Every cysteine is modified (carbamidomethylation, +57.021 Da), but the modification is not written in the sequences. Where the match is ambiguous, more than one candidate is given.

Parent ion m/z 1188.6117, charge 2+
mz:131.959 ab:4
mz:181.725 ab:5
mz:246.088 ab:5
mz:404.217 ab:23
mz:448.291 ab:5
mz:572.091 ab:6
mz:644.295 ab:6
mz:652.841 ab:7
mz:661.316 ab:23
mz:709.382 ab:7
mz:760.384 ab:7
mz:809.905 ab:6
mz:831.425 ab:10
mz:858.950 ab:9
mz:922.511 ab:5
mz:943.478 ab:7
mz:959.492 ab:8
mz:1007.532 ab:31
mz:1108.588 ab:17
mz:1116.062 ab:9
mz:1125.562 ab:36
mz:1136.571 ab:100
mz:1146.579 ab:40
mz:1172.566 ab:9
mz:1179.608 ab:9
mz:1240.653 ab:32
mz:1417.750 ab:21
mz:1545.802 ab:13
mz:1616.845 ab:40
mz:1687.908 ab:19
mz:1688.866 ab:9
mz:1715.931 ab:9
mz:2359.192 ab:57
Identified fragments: y4 404.217; y6 +QE 661.316; y7 +V 760.384; y8 +A 831.425; y9 +Q 959.492; y12 +PAI 1240.653; b9 1007.532; b10 +E 1136.571; b12++ +PA 652.841; b13 +I 1417.750; b13++ 709.382; b14 +Q 1545.802; b15 +A 1616.845; b16 +V 1715.931; y6-NH3 644.295; precursor-H2O++ 1179.608
Shortlist:
1) RLEAELASHEPAIQAVQEAGEK (prob. 90%)
Formula: C101H166N30O36
Precursor error: +0.3 ppm
Backbone bonds with an ion: 8 of 21
Measured neutral mass: 2375.209 Da
Stretches of unproven order: R1-H9, P11-A12, Q17-E18, A19-K22

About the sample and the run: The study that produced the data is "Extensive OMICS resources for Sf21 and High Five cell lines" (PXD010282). The study covers Spodoptera frugiperda and Trichoplusia ni. Sample conditions: strain: High Five; material: cells; extract: tryptic peptides, high pH reversed-phase prefractionated; method: MaxQuant Andromeda peak list, HCD FTMS. Protein cleavage by trypsin. Multiply charged fragments may be listed at their singly charged m/z, since the data were charge-deconvoluted.